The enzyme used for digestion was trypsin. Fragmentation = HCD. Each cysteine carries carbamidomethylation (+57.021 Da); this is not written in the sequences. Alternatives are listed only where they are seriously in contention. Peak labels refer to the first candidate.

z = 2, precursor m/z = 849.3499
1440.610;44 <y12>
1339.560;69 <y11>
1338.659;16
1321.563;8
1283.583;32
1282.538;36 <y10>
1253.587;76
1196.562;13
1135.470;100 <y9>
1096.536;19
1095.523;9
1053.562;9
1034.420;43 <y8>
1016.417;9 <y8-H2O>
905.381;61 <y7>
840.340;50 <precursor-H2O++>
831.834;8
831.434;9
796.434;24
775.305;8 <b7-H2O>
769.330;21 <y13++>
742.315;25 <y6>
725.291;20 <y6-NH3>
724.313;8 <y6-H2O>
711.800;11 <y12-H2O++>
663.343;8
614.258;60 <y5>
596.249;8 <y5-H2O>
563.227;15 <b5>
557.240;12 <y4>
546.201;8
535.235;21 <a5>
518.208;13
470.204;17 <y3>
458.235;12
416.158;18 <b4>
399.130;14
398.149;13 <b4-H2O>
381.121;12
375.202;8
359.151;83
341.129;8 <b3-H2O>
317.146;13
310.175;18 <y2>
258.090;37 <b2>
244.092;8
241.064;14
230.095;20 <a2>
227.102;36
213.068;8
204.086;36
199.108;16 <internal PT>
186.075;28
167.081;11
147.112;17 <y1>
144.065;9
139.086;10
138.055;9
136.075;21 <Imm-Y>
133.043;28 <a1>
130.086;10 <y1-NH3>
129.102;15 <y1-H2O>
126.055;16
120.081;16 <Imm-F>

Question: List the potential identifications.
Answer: CPTGFTEYQGSCYK
Confidence: confident